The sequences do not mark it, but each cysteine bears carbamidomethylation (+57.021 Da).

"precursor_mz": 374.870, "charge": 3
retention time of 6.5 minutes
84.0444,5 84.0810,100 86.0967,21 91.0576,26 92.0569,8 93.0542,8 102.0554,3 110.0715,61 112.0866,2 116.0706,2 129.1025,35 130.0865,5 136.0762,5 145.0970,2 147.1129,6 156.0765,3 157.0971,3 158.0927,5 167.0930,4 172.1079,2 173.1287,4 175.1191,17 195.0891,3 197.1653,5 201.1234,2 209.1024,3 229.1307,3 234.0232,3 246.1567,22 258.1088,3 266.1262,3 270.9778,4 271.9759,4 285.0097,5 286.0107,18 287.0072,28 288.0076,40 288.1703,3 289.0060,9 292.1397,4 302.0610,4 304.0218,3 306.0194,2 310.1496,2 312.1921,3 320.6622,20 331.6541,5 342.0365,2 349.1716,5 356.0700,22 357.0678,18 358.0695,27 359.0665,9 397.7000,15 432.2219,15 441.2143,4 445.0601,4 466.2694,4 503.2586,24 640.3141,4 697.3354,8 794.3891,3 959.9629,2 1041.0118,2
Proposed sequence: KLSPGHAGEAR
Confidence: high
Mods: none
Elemental formula: C47H79N17O15
Bond coverage: 8 of 10
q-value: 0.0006
Observed mass: 1121.588 Da
Order not fixed by the main ion series: K1-L2, G8-E9
Assignments:
84.0444	immonium E-H2O
84.0810	immonium K-NH3
86.0967	immonium L/I
102.0554	immonium E
110.0715	immonium H
112.0866	immonium R-NH3
158.0927	y1-NH3
175.1191	y1
229.1307	y2-NH3
246.1567	y2
258.1088	int. AGE
266.1262	int. GHA
292.1397	int. PGH
312.1921	b3-NH3
320.6622	y6(2+)
349.1716	y7(2+)
397.7000	y8(2+)
432.2219	y4
441.2143	y9(2+)
466.2694	b5-NH3
503.2586	y5
640.3141	y6
697.3354	y7
794.3891	y8

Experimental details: Digested with trypsin. Fragmentation by HCD; spectra measured on Q Exactive.